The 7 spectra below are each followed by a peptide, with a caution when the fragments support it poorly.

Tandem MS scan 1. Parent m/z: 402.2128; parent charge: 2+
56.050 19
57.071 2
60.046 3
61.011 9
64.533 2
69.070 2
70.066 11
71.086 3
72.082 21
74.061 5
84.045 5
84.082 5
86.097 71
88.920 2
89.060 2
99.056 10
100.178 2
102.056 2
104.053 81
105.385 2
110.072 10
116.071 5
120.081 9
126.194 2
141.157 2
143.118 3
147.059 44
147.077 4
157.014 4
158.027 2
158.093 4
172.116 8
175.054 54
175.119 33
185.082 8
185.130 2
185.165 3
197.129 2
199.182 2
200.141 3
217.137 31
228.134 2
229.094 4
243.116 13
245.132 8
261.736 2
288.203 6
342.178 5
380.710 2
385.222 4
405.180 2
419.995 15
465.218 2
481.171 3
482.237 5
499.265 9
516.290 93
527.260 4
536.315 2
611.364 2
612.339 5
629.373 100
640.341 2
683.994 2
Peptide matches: no peptide assigned

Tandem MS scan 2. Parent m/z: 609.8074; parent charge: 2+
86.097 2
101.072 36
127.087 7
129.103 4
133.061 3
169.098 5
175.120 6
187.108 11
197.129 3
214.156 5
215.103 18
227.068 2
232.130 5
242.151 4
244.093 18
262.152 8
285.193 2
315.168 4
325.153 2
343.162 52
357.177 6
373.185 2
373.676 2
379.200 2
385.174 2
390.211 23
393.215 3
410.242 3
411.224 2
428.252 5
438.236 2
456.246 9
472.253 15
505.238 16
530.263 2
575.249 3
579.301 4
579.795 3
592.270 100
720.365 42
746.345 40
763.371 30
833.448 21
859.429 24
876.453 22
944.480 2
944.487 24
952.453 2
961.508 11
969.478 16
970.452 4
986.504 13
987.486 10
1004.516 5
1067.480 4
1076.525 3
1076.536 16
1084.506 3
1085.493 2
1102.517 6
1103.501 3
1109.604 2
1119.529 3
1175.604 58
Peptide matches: no reliable match

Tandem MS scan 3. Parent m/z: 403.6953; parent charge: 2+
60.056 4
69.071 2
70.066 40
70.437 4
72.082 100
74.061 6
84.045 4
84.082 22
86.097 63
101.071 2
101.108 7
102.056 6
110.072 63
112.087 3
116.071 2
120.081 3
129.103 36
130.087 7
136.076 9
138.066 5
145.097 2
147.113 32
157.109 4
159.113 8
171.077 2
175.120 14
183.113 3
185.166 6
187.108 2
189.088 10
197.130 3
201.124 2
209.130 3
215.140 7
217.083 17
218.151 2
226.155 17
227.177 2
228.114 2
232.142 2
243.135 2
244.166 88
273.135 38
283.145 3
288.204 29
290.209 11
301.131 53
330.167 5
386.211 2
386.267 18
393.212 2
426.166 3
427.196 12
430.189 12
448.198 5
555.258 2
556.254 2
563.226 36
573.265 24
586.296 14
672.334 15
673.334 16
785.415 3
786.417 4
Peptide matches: unassigned

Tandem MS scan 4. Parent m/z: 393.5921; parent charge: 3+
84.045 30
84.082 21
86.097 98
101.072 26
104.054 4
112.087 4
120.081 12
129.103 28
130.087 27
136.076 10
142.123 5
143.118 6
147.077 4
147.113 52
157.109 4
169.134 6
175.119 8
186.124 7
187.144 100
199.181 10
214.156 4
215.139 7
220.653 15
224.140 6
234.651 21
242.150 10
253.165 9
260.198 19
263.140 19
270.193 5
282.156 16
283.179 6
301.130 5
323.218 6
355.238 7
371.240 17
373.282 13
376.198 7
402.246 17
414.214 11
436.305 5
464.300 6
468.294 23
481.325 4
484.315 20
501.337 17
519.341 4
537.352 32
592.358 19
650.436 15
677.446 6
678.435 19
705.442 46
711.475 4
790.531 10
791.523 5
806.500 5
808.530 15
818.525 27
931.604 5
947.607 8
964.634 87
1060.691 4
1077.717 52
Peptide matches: unidentified

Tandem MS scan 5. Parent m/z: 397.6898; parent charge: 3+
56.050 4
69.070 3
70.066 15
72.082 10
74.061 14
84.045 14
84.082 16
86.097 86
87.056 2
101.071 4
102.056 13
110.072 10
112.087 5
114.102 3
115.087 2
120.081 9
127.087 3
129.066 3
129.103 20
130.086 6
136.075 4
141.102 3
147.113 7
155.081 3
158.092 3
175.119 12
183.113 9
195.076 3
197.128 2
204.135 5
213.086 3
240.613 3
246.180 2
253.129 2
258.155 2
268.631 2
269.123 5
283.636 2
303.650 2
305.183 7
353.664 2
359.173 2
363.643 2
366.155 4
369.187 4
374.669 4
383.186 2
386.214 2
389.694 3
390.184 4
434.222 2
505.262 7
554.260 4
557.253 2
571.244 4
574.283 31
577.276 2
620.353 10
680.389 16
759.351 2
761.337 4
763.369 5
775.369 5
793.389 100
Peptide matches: no reliable match

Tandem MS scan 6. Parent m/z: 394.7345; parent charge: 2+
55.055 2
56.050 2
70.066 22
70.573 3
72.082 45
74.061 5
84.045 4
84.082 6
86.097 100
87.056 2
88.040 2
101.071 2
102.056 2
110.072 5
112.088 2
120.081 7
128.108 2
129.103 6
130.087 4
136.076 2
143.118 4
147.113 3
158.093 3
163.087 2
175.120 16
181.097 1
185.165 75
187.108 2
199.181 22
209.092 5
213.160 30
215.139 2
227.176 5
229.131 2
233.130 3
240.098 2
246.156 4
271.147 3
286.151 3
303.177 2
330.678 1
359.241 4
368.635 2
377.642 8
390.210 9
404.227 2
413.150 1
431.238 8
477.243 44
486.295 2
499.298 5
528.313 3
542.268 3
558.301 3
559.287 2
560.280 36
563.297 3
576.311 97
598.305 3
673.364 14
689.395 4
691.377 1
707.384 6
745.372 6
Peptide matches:
#1 VIVSGSAR (90%)
Peak assignments: imm. L/I = 86.097, y6 = 576.311, a2 = 185.165, imm. V = 72.082, y5 = 477.243, b2 = 213.160, y1 = 175.120, y4 = 390.210, y7 = 689.395, y2 = 246.156, y6-H2O = 558.301, y1-NH3 = 158.093, internal VS = 187.108, y2-NH3 = 229.131, y6-NH3 = 559.287, imm. R-NH3 = 112.088

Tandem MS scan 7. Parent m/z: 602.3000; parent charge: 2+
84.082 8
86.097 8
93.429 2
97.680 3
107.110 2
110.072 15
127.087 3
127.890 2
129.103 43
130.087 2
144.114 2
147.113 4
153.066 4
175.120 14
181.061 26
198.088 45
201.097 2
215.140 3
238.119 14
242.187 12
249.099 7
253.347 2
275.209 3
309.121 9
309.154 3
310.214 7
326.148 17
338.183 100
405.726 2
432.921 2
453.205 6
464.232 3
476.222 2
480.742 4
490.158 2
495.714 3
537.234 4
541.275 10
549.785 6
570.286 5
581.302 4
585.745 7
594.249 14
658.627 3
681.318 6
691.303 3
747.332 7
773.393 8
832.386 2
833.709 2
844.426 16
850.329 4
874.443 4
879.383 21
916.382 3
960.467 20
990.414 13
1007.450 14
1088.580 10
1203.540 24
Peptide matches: not identified

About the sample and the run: The sample under study is from Enterobacter cloacae. The digestion used trypsin. Acquisition instrument: Q Exactive Plus. Where isotope peaks gave a fragment's charge, it was converted to its singly charged m/z.